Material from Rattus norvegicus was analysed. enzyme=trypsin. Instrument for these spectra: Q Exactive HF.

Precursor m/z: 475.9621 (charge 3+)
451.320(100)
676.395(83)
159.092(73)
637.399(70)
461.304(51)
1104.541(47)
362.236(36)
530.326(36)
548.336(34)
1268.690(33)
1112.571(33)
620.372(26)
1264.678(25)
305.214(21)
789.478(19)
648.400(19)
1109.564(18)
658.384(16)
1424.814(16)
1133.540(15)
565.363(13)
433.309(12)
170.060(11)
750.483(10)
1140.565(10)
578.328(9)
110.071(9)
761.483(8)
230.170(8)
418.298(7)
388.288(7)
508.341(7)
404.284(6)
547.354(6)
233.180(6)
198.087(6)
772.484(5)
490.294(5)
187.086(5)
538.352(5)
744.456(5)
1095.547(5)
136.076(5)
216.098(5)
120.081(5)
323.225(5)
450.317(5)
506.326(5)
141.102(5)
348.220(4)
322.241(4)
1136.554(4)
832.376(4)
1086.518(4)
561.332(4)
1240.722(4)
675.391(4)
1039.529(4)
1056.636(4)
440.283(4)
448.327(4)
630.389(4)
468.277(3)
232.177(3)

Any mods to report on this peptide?
Yes, it has a TMTpro tag on the N-terminus and a TMTpro tag on K7.

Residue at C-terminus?
It is lysine (K).

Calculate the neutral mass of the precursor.
The m/z less the proton mass (1.00728), all multiplied by 3, is 1424.864 Da.

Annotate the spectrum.
y1 at 451.320; y2 at 637.399; y3 at 750.483; b1 at 362.236; b2 at 461.304; b3 at 548.336; b4 at 676.395; b5 at 789.478; y2-NH3 at 620.372; b3-H2O at 530.326; b4-H2O at 658.384; a2 at 433.309; a4 at 648.400; a5 at 761.483; SQ-H2O internal at 198.087; SQ internal at 216.098; immonium W at 159.092; cleaved tag at 305.214

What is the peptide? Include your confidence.
[+304.2071]-GVSQLWK[+304.2071] [firm, 99%]